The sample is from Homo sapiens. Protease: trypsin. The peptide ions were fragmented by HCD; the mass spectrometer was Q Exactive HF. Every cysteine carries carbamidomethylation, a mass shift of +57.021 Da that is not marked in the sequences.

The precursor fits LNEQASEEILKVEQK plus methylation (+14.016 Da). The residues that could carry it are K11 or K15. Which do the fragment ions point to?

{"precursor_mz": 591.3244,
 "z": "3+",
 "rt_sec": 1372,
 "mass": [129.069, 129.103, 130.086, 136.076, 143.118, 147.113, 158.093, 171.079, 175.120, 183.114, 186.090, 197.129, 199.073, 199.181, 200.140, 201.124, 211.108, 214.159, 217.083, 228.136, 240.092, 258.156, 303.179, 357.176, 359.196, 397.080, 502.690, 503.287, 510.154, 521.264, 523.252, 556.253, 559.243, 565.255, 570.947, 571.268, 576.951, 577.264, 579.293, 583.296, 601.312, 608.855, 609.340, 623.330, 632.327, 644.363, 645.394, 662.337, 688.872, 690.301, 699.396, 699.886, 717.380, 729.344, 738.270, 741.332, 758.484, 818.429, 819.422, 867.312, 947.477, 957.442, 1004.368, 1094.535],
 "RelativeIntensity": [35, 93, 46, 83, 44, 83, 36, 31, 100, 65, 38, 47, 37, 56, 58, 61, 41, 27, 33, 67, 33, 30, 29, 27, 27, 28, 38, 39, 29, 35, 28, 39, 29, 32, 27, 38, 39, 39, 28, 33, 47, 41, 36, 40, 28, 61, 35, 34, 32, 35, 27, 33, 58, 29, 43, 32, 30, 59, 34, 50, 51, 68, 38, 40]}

Putting the modification on K11 matches y1+ at 147.113 and y4+ at 503.287; putting it on K15 does not. The modification is located at K11, i.e. LNEQASEEILK(me)VEQK.

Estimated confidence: fairly high, 85%
Assigned peaks:
  129.103 y1-H2O+
  130.086 y1-NH3+
  147.113 y1+
  200.140 a2+
  211.108 b2-NH3+
  228.136 b2+
  357.176 b3+
  503.287 y4+
  608.855 y10++
  644.363 y11++
  645.394 y5+
  699.396 y12-H2O++
  699.886 y12-NH3++
  758.484 y6+